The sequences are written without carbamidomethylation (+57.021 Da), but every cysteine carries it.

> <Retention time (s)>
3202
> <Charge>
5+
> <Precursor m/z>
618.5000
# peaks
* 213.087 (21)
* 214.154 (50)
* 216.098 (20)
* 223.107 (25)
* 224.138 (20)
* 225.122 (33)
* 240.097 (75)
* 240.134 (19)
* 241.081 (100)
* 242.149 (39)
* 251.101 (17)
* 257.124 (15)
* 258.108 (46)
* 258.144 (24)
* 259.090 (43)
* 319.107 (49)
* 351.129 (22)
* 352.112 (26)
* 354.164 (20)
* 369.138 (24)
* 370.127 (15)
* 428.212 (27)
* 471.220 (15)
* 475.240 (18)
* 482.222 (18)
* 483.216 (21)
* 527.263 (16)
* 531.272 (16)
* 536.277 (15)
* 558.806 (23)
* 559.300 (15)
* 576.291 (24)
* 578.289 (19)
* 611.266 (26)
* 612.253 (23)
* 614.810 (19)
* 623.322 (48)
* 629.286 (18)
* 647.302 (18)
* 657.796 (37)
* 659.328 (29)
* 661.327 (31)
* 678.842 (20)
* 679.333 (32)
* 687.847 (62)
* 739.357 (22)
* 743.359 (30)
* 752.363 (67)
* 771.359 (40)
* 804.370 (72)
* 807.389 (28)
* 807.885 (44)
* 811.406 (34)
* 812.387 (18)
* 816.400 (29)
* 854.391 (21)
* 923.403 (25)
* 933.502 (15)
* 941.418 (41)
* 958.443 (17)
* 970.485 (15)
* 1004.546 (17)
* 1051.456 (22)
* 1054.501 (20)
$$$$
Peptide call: QLEEEKNSLQEQQEEEEEARKNLEK selected as M+1 [0.85]
Intensity explained: 61%; Protein: Myosin-10 (MYH10, P35580); Species: Homo sapiens; Measured neutral mass: 3087.464 Da (M+1 peak); Order taken from the database: Q1-L2, K6-S8, Q10-Q12, E17-K25
Annotation: {"558.806": "y9++", "623.322": "y10++", "687.847": "y11++", "752.363": "y12++", "816.400": "y13++", "242.149": "b2", "629.286": "b5", "958.443": "b8", "536.277": "b9++", "258.144": "y2-H2O", "614.810": "y10-NH3++", "678.842": "y11-H2O++", "679.333": "y11-NH3++", "743.359": "y12-H2O++", "807.389": "y13-H2O++", "807.885": "y13-NH3++", "224.138": "b2-H2O", "225.122": "b2-NH3", "354.164": "b3-NH3", "482.222": "b4-H2O", "483.216": "b4-NH3", "611.266": "b5-H2O", "612.253": "b5-NH3", "739.357": "b6-H2O", "854.391": "b7-NH3", "941.418": "b8-NH3", "471.220": "b8-NH3++", "1054.501": "b9-NH3", "527.263": "b9-H2O++", "214.154": "a2", "240.097": "int. QE-H2O", "241.081": "int. EE-H2O", "257.124": "int. QQ", "258.108": "int. QE", "259.090": "int. EE"}

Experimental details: Sample source (organism): Homo sapiens. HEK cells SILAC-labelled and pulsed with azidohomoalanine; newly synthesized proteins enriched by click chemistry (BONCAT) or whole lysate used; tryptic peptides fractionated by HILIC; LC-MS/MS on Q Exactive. The sample: material: cultured cells; fraction: HILIC fraction 14. Digested with trypsin. Fragmentation | HCD.